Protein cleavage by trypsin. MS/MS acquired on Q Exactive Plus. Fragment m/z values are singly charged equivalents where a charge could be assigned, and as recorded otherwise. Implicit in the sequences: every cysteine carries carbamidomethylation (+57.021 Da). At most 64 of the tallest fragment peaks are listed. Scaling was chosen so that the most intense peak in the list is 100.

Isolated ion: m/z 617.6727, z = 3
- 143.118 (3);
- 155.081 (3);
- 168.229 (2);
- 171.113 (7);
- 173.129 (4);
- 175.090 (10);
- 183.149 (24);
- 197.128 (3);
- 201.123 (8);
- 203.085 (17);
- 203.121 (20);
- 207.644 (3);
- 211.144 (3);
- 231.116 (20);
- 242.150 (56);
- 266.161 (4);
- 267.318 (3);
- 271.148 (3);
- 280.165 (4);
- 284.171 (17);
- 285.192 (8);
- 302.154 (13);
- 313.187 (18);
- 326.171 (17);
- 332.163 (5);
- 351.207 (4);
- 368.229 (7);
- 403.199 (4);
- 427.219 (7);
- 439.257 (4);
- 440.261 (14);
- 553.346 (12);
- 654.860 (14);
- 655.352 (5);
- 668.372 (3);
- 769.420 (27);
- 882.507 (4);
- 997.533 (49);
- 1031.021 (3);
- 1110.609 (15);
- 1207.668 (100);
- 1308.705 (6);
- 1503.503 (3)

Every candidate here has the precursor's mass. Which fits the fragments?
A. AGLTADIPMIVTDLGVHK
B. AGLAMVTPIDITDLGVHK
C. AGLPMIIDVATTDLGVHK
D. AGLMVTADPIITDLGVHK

Answer: B
Per candidate, the matched b and y ions number 6 for A, 13 for B, 6 for C and 8 for D.

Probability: 99%
Explained peaks:
1207.67,y11+
242.15,b3+
997.53,y9+
769.42,y7+
183.15,int. PI-CO
203.12,int. MV-CO
231.12,int. MV
313.19,b4+
326.17,int. PID
284.17,y2+
203.09,int. AM
1110.61,y10+
440.26,y4+
654.86,y12++
302.15,int. AMV
553.35,y5+
175.09,int. AM-CO
201.12,int. VT
285.19,a4+
427.22,int. TPID
171.11,int. GL
1308.71,y12+
332.16,int. MVT
439.26,int. PIDI
173.13,int. VT-CO
403.20,int. AMVT
266.16,y2-H2O+
882.51,y8+
211.14,int. PI
668.37,y6+
143.12,int. GL-CO